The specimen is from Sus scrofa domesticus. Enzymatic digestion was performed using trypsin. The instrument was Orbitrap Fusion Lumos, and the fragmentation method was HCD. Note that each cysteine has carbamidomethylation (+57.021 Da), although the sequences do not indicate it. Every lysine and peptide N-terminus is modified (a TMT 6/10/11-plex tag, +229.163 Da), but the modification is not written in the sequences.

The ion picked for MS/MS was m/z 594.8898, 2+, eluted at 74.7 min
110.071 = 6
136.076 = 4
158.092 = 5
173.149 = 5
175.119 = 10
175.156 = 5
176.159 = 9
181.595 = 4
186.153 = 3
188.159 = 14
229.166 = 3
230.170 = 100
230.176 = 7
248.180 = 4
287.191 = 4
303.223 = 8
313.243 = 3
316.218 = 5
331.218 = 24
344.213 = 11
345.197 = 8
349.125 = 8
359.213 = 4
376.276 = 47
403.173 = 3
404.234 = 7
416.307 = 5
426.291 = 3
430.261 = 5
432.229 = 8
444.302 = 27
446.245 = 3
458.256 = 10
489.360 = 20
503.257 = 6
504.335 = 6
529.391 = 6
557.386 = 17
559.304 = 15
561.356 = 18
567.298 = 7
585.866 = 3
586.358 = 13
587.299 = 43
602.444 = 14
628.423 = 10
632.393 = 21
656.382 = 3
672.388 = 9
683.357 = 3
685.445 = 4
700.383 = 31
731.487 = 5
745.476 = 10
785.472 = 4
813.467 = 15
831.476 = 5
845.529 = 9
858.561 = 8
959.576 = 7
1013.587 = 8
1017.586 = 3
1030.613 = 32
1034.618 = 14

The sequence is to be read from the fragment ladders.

The precursor at m/z 594.8898, charge 2+, has a neutral mass of 1187.765 Da.

y series (read from the C-terminus; start 19.018, water plus a proton):
y1 376.276: +357.258 = K(+229.16)
y2 504.335: +128.059 = Q
y3 561.356: +57.021 = G
y4 632.393: +71.037 = A
y5 745.476: +113.083 = L/I
y6 858.561: +113.085 = L/I
Mass difference, last y ion to MH+: 330.21 = T with the terminal +229.16

b ladder, read from the N-terminal end, beginning with a proton (1.007):
b1 331.218: +330.211 = T with the terminal +229.16
b2 444.302: +113.084 = L/I
b3 557.386: +113.084 = L/I
b4 628.423: +71.037 = A
b5 685.445: +57.022 = G
Between the last b ion and the whole peptide (MH+ - H2O): 485.32 = a gap, perhaps K(+229.16) + Q

For the matched peptide, TLIAGQK, the calculated mass is 1187.764 Da. Caveat: nothing in these steps tells L from I.

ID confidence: firm, 99%
Explained peaks:
- tag ion, 230.17
- a1, 303.22
- b1, 331.22
- y1, 376.28
- a2, 416.31
- b2-H2O, 426.29
- b2, 444.30
- y2, 504.34
- a3, 529.39
- b3, 557.39
- y3, 561.36
- b4, 628.42
- y4, 632.39
- b5, 685.45
- y5, 745.48
- y6, 858.56